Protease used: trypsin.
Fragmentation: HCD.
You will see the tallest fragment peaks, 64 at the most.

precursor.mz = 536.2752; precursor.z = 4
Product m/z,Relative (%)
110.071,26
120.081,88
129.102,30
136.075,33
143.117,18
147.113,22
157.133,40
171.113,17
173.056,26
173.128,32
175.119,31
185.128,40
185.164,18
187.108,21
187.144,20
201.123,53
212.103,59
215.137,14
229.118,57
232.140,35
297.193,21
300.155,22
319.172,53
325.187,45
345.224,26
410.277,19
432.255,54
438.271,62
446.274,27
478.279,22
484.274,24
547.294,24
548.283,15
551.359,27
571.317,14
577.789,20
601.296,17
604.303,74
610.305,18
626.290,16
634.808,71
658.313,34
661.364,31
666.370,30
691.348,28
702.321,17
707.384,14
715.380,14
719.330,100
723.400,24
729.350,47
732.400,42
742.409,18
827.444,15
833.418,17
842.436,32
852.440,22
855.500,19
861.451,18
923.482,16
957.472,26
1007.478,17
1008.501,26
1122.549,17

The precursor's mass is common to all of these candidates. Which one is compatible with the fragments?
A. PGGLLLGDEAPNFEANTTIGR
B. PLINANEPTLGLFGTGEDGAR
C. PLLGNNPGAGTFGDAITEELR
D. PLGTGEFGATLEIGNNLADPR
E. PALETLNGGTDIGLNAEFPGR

Chosen: A (PGGLLLGDEAPNFEANTTIGR).

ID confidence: secure, 99%
Fragment assignments: {"120.081": "imm. F", "175.119": "y1+", "212.103": "b3+", "232.140": "y2+", "297.193": "a4+", "325.187": "b4+", "345.224": "y3+", "410.277": "a5+", "438.271": "b5+", "446.274": "y4+", "551.359": "b6+", "601.296": "y11-H2O++", "610.305": "y11++", "661.364": "y6+", "715.380": "y7-NH3+", "723.400": "b8+", "732.400": "y7+", "852.440": "b9+", "861.451": "y8+", "923.482": "b10+", "957.472": "y18-NH3++", "1008.501": "y9+", "1122.549": "y10+"}
Apparently also in the isolation window: LAVEALSSLDGDLSGR (3+, m/z 534.95): b2+ 185.128, y3+ 319.172, y4+ 432.255, b5+ 484.274, y6+ 604.303, y7+ 719.330